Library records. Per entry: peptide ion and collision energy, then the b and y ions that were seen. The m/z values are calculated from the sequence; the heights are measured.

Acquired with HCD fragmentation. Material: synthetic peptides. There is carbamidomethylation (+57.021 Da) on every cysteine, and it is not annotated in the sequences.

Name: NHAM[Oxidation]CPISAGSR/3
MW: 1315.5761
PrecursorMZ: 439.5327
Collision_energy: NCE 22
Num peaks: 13
239.124 67 y5^2+
315.610 153 b5^2+
319.172 103 y3
344.193 28 y7^2+
364.136 184 b6^2+
390.210 148 y4
420.678 35 b7^2+
464.194 64 b8^2+
470.182 72 b4
477.242 999 y5
590.326 31 y6
630.212 410 b5
840.349 60 b7

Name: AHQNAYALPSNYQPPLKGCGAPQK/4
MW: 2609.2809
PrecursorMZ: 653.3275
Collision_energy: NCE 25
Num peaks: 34
147.113 12 y1
209.103 9 b2
261.625 8 b5^2+
337.162 10 b3
343.156 41 b6^2+
372.224 41 y3
378.675 125 b7^2+
435.217 40 b8^2+
451.205 11 b4
483.743 6 b9^2+
522.242 83 b5
528.287 12 y10^2+
576.813 101 y11^2+
581.294 854 y16^3+
618.989 71 y17^3+
640.843 27 y12^2+
642.668 8 y18^3+
665.812 9 b12^2+
685.305 92 b6
717.335 27 y7
722.374 42 y13^2+
747.029 16 b21^3+
756.342 574 b7
778.368 11 b14^2+
779.396 87 y14^2+
801.402 10 y22^3+
822.912 110 y15^2+
845.430 11 y8
869.426 256 b8
871.438 999 y16^2+
883.436 33 b16^2+
927.980 26 y17^2+
963.499 21 y18^2+
1152.619 83 y11

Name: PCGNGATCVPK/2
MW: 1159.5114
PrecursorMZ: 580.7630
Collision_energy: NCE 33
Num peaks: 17
147.113 159 y1
244.166 999 y2
258.091 380 b2
315.112 51 b3
343.234 72 y3
429.155 71 b4
503.265 58 y4
532.237 97 y10^2+
557.214 69 b6
604.312 133 y5
675.349 45 y6
732.371 149 y7
818.292 75 b8
846.414 80 y8
903.435 522 y9
917.360 305 b9
1063.466 373 y10

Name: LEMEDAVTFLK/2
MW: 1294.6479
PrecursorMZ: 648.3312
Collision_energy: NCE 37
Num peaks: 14
147.113 196 y1
243.134 999 b2
260.197 268 y2
374.174 30 b3
407.265 330 y3
508.313 589 y4
607.381 152 y5
678.419 225 y6
689.281 6 b6
793.445 326 y7
889.397 12 b8
922.488 285 y8
1053.529 298 y9
1182.571 70 y10

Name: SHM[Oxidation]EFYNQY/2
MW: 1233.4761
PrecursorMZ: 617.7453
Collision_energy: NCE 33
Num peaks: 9
182.081 653 y1
225.098 999 b2
310.140 98 y2
372.134 186 b3
501.176 493 b4
527.208 51 b8^2+
648.245 869 b5
811.308 421 b6
925.351 166 b7

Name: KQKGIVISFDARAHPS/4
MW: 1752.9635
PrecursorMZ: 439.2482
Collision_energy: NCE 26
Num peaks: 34
106.050 71 y1
129.090 14 b3^3+
203.103 907 y2
257.161 24 b2
278.184 43 b5^2+
319.672 999 y6^2+
327.719 120 b6^2+
329.826 14 y9^3+
367.521 44 y10^3+
377.186 11 y7^2+
384.261 67 b7^2+
385.256 25 b3
400.544 35 y11^3+
427.777 34 b8^2+
442.277 31 b4
450.720 122 y8^2+
472.277 16 b13^3+
494.236 875 y9^2+
499.944 14 y14^3+
517.963 136 b14^3+
542.630 34 y15^3+
550.314 136 b15^3+
550.778 813 y10^2+
555.361 123 b5
558.824 326 b10^2+
594.343 19 b11^2+
600.312 244 y11^2+
654.430 126 b6
685.365 20 y13^2+
707.912 115 b13^2+
753.364 24 y7
767.514 38 b7
900.432 22 y8
987.464 42 y9

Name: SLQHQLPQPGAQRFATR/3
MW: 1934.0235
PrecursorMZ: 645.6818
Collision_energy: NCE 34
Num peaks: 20
175.119 209 y1
201.123 92 b2
466.241 76 b4
494.272 48 y4
502.275 173 y9^2+
566.305 31 y10^2+
594.299 108 b5
614.831 999 y11^2+
643.336 96 b12^2+
671.373 561 y12^2+
707.383 121 b6
735.402 691 y13^2+
803.932 547 y14^2+
804.436 370 b7
830.439 42 b15^2+
867.961 92 y15^2+
932.495 51 b8
1003.543 59 y9
1228.655 43 y11
1285.665 35 b12

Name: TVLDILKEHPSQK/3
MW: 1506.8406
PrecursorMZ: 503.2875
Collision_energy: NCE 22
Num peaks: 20
147.113 7 y1
201.123 211 b2
230.132 4 y4^2+
275.171 2 y2
298.661 3 y5^2+
314.207 15 b3
363.182 3 y6^2+
427.230 12 y7^2+
429.234 9 b4
459.256 41 y4
483.772 23 y8^2+
525.303 22 b9^2+
540.314 41 y9^2+
542.318 3 b5
596.315 8 y5
597.828 146 y10^2+
654.370 999 y11^2+
681.375 4 b12^2+
703.904 28 y12^2+
725.358 3 y6

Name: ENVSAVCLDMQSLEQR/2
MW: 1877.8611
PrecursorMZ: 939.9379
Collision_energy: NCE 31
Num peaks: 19
175.119 85 y1
244.093 314 b2
303.178 178 y2
343.161 102 b3
430.193 22 b4
432.220 88 y3
501.230 90 b5
545.304 42 y4
600.299 54 b6
632.336 124 y5
760.395 93 y6
891.435 300 y7
1006.462 365 y8
1119.546 282 y9
1279.577 999 y10
1378.645 474 y11
1449.682 239 y12
1536.714 380 y13
1635.783 36 y14

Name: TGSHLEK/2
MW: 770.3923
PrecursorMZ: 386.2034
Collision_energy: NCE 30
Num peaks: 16
147.113 692 y1
159.076 543 b2
246.108 66 b3
248.629 15 b5^2+
263.653 222 y4^2+
276.155 232 y2
307.169 347 y5^2+
313.151 70 b6^2+
335.680 601 y6^2+
383.167 237 b4
389.239 466 y3
496.251 336 b5
526.298 401 y4
613.330 499 y5
625.294 233 b6
670.352 999 y6

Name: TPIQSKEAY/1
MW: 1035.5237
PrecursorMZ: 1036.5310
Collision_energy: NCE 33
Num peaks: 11
199.108 185 b2
312.192 501 b3
440.250 999 b4
510.256 472 y4
527.282 435 b5
597.288 490 y5
655.377 663 b6
725.346 233 y6
784.420 843 b7
855.457 939 b8
935.483 197 y8

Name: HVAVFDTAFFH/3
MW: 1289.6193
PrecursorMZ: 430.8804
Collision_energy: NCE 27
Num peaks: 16
156.077 999 y1
237.135 202 b2
261.129 32 y4^2+
277.658 14 b5^2+
303.145 219 y2
308.172 202 b3
311.653 21 y5^2+
407.240 594 b4
450.214 291 y3
521.251 223 y4
554.309 137 b5
622.298 115 y5
669.336 141 b6
737.325 88 y6
770.383 30 b7
884.394 26 y7

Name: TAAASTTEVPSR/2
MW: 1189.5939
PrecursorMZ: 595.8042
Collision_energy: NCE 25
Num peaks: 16
173.092 609 b2
244.129 785 b3
315.166 335 b4
359.204 774 y3
402.198 74 b5
438.725 90 y8^2+
458.272 268 y4
503.246 66 b6
509.762 219 y10^2+
587.315 424 y5
688.362 410 y6
789.410 503 y7
832.405 179 b9
876.442 999 y8
947.479 523 y9
1018.516 473 y10